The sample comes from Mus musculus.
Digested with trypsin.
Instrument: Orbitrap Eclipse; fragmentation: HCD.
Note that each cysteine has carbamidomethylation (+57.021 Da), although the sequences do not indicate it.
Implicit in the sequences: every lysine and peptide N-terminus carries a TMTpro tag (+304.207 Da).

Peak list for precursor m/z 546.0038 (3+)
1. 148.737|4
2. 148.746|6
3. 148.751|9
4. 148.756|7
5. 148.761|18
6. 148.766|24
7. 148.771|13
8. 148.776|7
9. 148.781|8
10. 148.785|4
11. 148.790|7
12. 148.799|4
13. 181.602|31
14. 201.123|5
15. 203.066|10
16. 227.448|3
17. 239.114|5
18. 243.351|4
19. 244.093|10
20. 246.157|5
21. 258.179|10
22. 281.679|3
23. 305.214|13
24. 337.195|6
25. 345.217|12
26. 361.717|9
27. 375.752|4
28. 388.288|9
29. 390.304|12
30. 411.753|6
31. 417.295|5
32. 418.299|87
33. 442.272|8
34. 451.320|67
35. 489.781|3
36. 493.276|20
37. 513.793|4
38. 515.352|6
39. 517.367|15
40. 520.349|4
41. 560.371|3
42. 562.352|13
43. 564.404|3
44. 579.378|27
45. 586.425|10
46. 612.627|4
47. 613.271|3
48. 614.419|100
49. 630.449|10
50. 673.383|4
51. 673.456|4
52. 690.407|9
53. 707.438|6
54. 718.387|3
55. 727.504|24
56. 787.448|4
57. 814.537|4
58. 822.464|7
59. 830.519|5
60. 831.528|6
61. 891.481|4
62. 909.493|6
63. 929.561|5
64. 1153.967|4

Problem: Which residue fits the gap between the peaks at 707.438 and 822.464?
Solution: The gap comes to 115.026. The residue that fits is aspartate (D), residue mass 115.027.

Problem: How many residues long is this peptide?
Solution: Length: 9 residues.

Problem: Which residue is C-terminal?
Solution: Lysine [K].

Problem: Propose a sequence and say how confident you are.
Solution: LPVLSDQQK [99%]

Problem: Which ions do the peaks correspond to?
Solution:
| m/z | ion |
|---|---|
| 614.419 | b3 |
| 418.299 | b1 |
| 451.320 | y1 |
| 579.378 | y2 |
| 727.504 | b4 |
| 305.214 | intact tag |
| 562.352 | y2-NH3 |
| 390.304 | a1 |
| 244.093 | internal-DQ |
| 586.425 | a3 |
| 203.066 | internal-SD |
| 690.407 | y3-NH3 |
| 822.464 | y4 |
| 515.352 | b2 |
| 909.493 | y5 |
| 707.438 | y3 |
| 929.561 | b6 |
| 201.123 | internal-LS |
| 891.481 | y5-H2O |
| 814.537 | b5 |
| 281.679 | y2-NH3(2+) |

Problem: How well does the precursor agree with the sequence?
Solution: Against the calculated m/z of 546.0024, the error is +2.6 ppm.

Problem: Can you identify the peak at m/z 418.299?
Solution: m/z 418.299: b1, the first residue (L), charge 1+.